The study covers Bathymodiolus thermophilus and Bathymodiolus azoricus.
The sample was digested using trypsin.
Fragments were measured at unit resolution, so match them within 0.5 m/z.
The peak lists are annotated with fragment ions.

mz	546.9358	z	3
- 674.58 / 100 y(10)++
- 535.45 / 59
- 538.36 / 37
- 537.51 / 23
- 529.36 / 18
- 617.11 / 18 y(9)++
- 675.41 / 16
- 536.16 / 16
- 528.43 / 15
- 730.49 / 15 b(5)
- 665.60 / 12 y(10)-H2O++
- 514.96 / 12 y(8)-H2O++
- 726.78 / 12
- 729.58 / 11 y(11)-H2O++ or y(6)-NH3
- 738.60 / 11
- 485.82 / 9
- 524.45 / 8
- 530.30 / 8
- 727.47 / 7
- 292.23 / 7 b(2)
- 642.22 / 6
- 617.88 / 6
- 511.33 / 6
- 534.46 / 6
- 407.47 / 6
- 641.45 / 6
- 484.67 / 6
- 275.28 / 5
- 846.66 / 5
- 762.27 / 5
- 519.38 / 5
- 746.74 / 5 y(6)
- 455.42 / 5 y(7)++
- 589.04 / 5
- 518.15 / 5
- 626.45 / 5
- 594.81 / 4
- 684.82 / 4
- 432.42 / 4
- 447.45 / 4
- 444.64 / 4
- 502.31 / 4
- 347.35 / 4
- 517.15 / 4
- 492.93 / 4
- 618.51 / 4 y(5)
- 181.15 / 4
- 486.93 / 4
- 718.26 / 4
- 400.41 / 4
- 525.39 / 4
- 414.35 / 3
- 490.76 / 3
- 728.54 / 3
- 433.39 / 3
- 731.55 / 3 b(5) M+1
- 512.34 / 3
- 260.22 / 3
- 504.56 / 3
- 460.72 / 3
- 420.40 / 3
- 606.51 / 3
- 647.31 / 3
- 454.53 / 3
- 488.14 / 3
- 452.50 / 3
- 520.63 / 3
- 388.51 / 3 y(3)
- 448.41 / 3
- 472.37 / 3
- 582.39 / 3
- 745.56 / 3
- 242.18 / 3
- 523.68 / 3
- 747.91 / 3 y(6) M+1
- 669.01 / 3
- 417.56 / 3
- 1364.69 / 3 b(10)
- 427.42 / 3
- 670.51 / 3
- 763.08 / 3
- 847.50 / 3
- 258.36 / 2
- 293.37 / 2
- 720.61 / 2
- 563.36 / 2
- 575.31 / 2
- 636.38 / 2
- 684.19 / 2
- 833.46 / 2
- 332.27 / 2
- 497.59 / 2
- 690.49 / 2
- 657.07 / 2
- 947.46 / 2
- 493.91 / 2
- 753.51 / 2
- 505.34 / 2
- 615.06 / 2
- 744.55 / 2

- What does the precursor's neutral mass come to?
  M = (m/z − 1.00728) × 3 = 1637.786 Da.

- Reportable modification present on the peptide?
  None to report.

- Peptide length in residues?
  A total of 12 residues.

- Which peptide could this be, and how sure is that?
  YQDWHYQTELKK (prob. 0.99)

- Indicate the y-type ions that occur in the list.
  y3, y5, y6, y7, y9 and y10.

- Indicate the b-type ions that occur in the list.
  b2, b5 and b10.